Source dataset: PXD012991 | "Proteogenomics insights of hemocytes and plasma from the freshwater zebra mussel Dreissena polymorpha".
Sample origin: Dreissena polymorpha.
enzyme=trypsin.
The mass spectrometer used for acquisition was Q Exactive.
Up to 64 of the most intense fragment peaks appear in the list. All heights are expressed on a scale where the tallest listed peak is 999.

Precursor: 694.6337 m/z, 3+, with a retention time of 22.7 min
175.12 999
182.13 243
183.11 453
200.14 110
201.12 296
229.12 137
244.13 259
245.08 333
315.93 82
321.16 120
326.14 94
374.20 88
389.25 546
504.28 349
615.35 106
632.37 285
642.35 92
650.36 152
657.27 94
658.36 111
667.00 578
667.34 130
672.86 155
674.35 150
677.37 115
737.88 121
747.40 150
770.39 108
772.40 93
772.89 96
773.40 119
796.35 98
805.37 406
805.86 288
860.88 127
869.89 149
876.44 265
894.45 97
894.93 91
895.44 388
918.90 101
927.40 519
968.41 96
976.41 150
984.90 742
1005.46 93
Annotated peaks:
y1 +R 175.12
y3 +TL 389.25
y4 +D 504.28
y5 +K 632.37
y6 +D 747.40
y6(2+) 374.20
y7 +E 876.44
y13(2+) 869.89
y14(2+) +D 927.40
y15(2+) +D 984.90
b2 +LD 229.12
y4-NH3(2+) 244.13
y5-NH3 615.35
y12-H2O(2+) 796.35
y13-H2O(2+) 860.88
b3-H2O 326.14
a2 201.12
internal DE 245.08
Sequences that fit:
1. LDDEC(cam)RQC(cam)EEDKDTLR - 0.99
Chemical formula: C80H132N26O35S2
Theoretical neutral mass: 2080.8790 Da
Precursor error: +0.1 ppm
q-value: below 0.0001
From protein: Uncharacterized protein (DPMN_148574, A0A9D4FC52)
Species: Dreissena polymorpha
Precursor neutral mass: 2080.879 Da
Residues the ladder does not order: E4-E9, T14-L15